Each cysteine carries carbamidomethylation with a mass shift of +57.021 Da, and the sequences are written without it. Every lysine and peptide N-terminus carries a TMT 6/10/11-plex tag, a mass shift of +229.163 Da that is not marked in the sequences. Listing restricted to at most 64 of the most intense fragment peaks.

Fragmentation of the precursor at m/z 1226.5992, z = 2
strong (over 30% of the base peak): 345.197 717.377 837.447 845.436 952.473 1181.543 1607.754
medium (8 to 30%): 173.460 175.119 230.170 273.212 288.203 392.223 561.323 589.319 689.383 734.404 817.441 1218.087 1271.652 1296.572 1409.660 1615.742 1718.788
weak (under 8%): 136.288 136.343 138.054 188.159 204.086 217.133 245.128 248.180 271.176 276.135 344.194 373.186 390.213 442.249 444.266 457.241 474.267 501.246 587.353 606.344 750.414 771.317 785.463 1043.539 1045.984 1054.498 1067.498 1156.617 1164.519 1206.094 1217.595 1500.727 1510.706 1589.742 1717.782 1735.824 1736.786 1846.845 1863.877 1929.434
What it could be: {"DPFQQPTLDNDDSYLGELR": 0.99}
Modified residues: only the fixed ones
Calculated monoisotopic mass: 2451.1757 Da
Error: +3.3 ppm
Share of listed intensity explained: 86%
From protein: Cilia- and flagella-associated protein 276 (CFAP276, Q5T5A4)
Location: 6-24
Order not fixed by the main ion series: G16-E17
Interpreted peaks: b1 345.197; y14 1607.754; y7 837.447; b5 845.436; b4 717.377; y10 1181.543; y8 952.473; tag ion 230.170; parent-NH3^2 1218.087; a5 817.441; y2 288.203; a4 689.383; b3 589.319; y1 175.119; a3 561.323; y11 1296.572; b9 1271.652; y15-NH3 1718.788; y12 1409.660; b12 1615.742; PFQ internal 373.186; y4 474.267; y15 1735.824; parent-H2O^2 1217.595; b2 442.249; b7 1043.539; PFQQ internal 501.246; y10-NH3 1164.519; b11 1500.727; y13 1510.706; y16-NH3 1846.845; y9 1067.498; y14-H2O 1589.742; y18^2 1054.498; y2-NH3 271.176; y6 750.414; b8 1156.617; PF-CO internal 217.133; y5 587.353; PF internal 245.128; y4-NH3 457.241; FQ internal 276.135; y16 1863.877; y18-NH3^2 1045.984

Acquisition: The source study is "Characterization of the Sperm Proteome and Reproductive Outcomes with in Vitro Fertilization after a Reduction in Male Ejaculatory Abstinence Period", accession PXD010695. The sample was sourced from Homo sapiens. Conditions of this sample: material: sperm from semen; clinical group: normal. Peptides were produced with trypsin as the protease. Fragmentation by HCD; spectra measured on Orbitrap Fusion.